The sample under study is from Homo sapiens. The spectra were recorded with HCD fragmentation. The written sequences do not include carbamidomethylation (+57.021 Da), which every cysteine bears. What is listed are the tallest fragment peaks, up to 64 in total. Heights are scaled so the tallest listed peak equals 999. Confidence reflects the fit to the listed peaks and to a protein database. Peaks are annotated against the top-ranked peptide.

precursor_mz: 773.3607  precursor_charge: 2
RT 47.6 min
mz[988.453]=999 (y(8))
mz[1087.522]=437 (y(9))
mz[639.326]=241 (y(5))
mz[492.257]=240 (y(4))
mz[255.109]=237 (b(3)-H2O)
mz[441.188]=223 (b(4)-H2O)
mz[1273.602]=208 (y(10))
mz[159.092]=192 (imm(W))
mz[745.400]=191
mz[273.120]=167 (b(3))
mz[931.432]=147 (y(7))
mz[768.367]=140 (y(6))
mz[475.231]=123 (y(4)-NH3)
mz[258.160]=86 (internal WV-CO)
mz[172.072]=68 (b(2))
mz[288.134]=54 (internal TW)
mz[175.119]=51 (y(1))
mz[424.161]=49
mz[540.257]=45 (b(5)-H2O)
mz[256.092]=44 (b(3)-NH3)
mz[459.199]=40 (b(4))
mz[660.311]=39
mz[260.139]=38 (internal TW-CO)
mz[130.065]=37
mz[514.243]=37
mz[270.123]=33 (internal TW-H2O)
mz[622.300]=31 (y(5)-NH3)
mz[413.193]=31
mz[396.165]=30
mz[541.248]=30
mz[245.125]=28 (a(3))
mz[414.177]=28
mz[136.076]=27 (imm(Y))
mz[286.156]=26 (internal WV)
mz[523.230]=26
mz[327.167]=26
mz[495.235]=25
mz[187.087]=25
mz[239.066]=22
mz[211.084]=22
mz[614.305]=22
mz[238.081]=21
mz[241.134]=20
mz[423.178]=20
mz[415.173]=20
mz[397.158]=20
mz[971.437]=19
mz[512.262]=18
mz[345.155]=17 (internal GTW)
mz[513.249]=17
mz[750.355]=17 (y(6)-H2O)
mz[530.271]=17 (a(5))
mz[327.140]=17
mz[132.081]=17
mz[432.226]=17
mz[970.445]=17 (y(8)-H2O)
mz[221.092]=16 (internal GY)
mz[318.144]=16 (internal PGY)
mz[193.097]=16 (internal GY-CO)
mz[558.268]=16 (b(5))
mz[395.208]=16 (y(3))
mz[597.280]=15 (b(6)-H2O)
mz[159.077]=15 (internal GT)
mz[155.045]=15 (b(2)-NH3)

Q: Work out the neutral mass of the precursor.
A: The value is 1544.707 Da, the product of (m/z − 1.00728) and 2.

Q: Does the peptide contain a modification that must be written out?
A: No modifications to list.

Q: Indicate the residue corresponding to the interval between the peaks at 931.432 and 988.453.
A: The spacing of 57.021 matches glycine (G), whose residue mass is 57.021.

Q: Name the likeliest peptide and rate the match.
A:
1. NGTWVGYEFPGYR (99%)

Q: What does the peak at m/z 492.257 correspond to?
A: The ion observed at m/z 492.257 is y(4). It represents the last 4 residues (PGYR), charge 1+.

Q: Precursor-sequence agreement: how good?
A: The error is +1.3 ppm, given a calculated m/z of 773.3597.